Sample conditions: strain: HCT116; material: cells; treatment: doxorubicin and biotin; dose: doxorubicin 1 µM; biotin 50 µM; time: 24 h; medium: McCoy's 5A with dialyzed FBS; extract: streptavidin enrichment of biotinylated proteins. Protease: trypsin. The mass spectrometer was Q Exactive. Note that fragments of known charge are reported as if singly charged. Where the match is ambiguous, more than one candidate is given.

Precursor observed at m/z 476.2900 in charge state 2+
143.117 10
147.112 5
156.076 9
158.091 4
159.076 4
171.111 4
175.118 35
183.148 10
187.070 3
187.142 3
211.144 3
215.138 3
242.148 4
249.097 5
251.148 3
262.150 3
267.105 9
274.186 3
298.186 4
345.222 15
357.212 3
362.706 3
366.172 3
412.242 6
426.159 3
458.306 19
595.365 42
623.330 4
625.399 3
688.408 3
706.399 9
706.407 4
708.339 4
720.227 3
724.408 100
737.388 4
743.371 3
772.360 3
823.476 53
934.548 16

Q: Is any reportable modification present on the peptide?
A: None to report.

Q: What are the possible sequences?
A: {"KVEHLAVR": "very strong"}

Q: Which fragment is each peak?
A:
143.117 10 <internal AV-CO>
147.112 5 <n/a>
156.076 9 <n/a>
158.091 4 <y1-NH3>
159.076 4 <n/a>
171.111 4 <internal AV>
175.118 35 <y1>
183.148 10 <n/a>
187.070 3 <n/a>
187.142 3 <n/a>
211.144 3 <b2-NH3>
215.138 3 <n/a>
242.148 4 <n/a>
249.097 5 <internal EH-H2O>
251.148 3 <internal HL>
262.150 3 <n/a>
267.105 9 <internal EH>
274.186 3 <y2>
298.186 4 <y5^2>
345.222 15 <y3>
357.212 3 <b3>
362.706 3 <y6^2>
366.172 3 <n/a>
412.242 6 <y7^2>
426.159 3 <n/a>
458.306 19 <y4>
595.365 42 <y5>
623.330 4 <n/a>
625.399 3 <n/a>
688.408 3 <n/a>
706.399 9 <y6-H2O>
706.407 4 <n/a>
708.339 4 <n/a>
720.227 3 <n/a>
724.408 100 <y6>
737.388 4 <n/a>
743.371 3 <n/a>
772.360 3 <n/a>
823.476 53 <y7>
934.548 16 <n/a>